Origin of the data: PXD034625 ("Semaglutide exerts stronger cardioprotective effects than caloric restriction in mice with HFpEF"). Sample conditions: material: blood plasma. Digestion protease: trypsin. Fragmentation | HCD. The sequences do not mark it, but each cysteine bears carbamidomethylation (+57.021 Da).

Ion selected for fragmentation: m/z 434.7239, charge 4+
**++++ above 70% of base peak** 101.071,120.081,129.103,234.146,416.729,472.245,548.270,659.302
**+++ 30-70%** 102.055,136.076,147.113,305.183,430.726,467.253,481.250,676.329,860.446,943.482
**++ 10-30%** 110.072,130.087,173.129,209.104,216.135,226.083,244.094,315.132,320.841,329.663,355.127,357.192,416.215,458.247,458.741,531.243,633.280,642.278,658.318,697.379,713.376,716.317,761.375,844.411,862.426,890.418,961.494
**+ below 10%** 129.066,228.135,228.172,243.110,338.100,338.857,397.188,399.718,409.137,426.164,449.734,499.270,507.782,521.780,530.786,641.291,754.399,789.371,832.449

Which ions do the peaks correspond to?
147.113 is y1 +K, 234.146 is y2 +S, 305.183 is y3 +A, 548.270 is y5 +NE, 676.329 is y6 +Q, 228.172 is b2 +VK, 713.376 is b7, 357.192 is b7 2+, 860.446 is b8 +F, 430.726 is b8 2+, 961.494 is b9 +T, 481.250 is b9 2+, 530.786 is b10 2+ +V, 129.103 is y1-H2O, 130.087 is y1-NH3, 216.135 is y2-H2O, 416.215 is y4-H2O, 209.104 is y4-NH3 2+, 531.243 is y5-NH3, 658.318 is y6-H2O, 659.302 is y6-NH3, 329.663 is y6-H2O 2+, 943.482 is b9-H2O, 472.245 is b9-H2O 2+, 521.780 is b10-H2O 2+, 832.449 is a8, 226.083 is int(NE-H2O), 228.135 is int(VQ), 243.110 is int(QN), 244.094 is int(NE), 315.132 is int(NEA), 101.071 is imm(Q), 102.055 is imm(E), 110.072 is imm(H), 120.081 is imm(F), 136.076 is imm(Y)

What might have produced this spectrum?
VKAHYGGFTVQNEASK
Posterior probability: 99%

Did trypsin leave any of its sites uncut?
It contains 1, located after K2.